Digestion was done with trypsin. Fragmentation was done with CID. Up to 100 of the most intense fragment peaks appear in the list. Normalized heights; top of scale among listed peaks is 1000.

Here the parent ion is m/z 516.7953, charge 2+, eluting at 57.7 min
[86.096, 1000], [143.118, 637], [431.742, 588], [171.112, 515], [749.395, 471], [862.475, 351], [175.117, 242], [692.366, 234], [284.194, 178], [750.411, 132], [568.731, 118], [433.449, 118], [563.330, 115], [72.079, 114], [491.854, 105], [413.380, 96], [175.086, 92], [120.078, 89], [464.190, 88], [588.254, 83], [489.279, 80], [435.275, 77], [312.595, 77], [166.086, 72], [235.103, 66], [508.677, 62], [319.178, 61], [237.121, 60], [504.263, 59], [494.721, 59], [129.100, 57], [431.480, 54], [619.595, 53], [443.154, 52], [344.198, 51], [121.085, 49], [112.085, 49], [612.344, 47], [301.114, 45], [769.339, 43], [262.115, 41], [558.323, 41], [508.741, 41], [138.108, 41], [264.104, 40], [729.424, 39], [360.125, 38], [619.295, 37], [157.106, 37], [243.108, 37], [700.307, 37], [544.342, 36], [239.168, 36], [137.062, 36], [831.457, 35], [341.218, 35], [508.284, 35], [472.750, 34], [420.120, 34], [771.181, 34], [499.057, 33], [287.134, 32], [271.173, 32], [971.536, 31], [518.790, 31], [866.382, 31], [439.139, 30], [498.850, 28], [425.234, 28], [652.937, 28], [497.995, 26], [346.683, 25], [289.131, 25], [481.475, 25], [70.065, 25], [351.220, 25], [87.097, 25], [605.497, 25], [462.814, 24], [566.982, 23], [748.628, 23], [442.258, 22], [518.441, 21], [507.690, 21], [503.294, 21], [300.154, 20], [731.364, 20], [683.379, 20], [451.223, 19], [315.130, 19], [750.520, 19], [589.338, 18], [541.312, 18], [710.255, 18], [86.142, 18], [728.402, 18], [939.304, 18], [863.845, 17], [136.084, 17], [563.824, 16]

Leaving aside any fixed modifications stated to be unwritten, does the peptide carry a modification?
Negative.

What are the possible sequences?
AVIGEQFIR
Match probability: 0.99

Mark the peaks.
y1 175.117 | y3 435.275 | y4 563.330 | y5 692.366 | y5^2 346.683 | y6 749.395 | y7 862.475 | y7^2 431.742 | b2 171.112 | b3 284.194 | b4 341.218 | y1-18 157.106 | y2-17 271.173 | a2 143.118 | parent-17^2 508.284 | internal-IGE 300.154 | internal-GEQ 315.130 | immonium V 72.079 | immonium L/I 86.096 | immonium R-17 112.085 | immonium F 120.078

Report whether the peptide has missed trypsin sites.
The peptide contains none.

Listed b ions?
b2, b3 and b4.

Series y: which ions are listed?
y1, y3, y4, y5, y6 and y7.